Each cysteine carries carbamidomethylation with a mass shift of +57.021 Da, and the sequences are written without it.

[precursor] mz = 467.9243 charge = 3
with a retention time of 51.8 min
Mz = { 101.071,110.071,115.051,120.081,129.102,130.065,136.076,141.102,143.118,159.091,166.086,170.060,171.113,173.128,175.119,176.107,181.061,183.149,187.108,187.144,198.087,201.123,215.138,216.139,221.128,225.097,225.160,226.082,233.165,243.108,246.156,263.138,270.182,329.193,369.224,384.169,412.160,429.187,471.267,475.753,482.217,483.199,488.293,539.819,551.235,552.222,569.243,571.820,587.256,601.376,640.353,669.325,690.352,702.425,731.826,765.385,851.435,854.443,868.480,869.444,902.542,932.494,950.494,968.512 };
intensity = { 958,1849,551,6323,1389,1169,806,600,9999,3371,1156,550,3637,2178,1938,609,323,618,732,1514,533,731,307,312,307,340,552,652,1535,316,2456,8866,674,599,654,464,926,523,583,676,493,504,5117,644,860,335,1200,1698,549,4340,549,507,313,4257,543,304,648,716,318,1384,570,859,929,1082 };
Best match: QNWASLTLK[GG]AR [99%]
Modifications: a diglycine remnant of ubiquitin on K9
Formula: C61H100N20O18
Calculated monoisotopic mass: 1400.7524 Da
Explained intensity: 34%
Cleavages seen: 9 of 10
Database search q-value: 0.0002
Observed mass: 1400.751 Da
Residues whose order the peaks leave open: Q1-N2
Peak identities: 101.071 = a1; 159.091 = imm. W; 175.119 = y1; 225.097 = b2-H2O; 226.082 = b2-NH3; 243.108 = b2; 246.156 = y2; 412.160 = b3-NH3; 429.187 = b3; 471.267 = y3-NH3; 482.217 = b4-H2O; 483.199 = b4-NH3; 488.293 = y3; 569.243 = b5-H2O; 571.820 = y9-NH3^2; 587.256 = b5; 601.376 = y4; 702.425 = y5; 902.542 = y7

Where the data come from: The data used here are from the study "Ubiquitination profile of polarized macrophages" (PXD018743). Origin (species): Mus musculus. Urea lysis, DTT reduction, iodoacetamide alkylation, trypsin digestion, C18 desalting, K-ε-GG antibody enrichment (PTMScan); nanoLC on 30 cm C18 column, Q Exactive Plus data-dependent top 10, positive mode. Sample conditions: material: macrophages; treatment: interleukin-4; extract: K-ε-GG ubiquitin remnant peptide enrichment. Digestion: trypsin. The technique used to fragment the peptides was HCD.